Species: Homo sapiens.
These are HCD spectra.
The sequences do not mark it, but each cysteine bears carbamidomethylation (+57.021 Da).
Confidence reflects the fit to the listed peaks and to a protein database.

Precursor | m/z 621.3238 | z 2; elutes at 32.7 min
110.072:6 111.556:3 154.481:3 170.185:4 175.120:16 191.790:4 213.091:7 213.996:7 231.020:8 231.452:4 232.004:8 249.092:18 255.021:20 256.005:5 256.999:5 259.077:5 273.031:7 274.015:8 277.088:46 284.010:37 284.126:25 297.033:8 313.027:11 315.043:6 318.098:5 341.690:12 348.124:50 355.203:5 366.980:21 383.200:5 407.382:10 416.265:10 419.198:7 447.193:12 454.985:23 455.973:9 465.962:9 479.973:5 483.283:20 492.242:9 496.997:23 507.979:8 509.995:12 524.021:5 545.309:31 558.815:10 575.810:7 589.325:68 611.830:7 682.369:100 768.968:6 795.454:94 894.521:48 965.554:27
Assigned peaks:
| m/z | ion |
|---|---|
| 175.120 | y1 +R |
| 416.265 | y3 +IQ |
| 545.309 | y4 +E |
| 682.369 | y5 +H |
| 341.690 | y5++ |
| 795.454 | y6 +I |
| 894.521 | y7 +V |
| 965.554 | y8 +A |
| 483.283 | y8++ |
| 277.088 | b2 +M[+15.9949]E |
| 348.124 | b3 +A |
| 447.193 | b4 +V |
| 213.091 | b2-CH4SO |
| 259.077 | b2-H2O |
| 284.126 | b3-CH4SO |
| 249.092 | a2 |
| 419.198 | a4 |
| 589.325 | precursor-CH4SO++ |
| 110.072 | imm. H |
Matches:
1. M[+15.9949]EAVIHEIQR (prob. 0.99)
PTMs: oxidation on M1; Share of listed intensity explained: 65%; Bonds covered: 7 of 9